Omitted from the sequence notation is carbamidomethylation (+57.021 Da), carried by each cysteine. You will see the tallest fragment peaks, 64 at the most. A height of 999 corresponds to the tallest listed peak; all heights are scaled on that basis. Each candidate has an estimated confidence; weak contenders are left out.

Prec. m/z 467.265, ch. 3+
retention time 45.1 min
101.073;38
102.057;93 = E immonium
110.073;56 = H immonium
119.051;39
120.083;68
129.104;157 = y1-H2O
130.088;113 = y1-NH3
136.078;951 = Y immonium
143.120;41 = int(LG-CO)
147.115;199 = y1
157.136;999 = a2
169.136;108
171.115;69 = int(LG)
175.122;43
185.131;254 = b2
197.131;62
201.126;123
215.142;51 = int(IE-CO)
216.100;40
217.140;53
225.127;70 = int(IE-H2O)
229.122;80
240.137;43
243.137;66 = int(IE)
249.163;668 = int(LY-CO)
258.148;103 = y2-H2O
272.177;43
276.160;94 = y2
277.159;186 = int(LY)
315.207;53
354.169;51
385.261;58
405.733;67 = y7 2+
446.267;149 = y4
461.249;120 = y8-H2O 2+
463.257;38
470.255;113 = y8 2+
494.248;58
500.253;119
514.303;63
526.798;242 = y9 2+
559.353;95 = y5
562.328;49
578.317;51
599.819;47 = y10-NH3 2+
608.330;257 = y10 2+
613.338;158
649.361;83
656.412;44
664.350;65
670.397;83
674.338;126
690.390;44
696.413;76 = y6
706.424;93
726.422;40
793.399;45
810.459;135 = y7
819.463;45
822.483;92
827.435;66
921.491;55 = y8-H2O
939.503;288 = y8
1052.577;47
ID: ALYIENHLGIEK - high
Molecular formula: C64H102N16O19; Explained intensity: 72%; Cleavages seen: 9 of 11; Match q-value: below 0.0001
Further peaks fit a co-eluting peptide: VREDIICELPR/3 at m/z 467.26, with y1 175.122, y2 272.177, y3 385.261, b4 500.253, y4 514.303, b5 613.338, y5 674.338, b6 726.422

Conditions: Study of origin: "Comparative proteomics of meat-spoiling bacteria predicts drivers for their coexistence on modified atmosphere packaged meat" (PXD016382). Experimental condition: material: bacterial cells; medium: meat simulation medium; time: exponential growth phase. Digest: trypsin. Spectra from Q Exactive HF-X, fragmentation method HCD.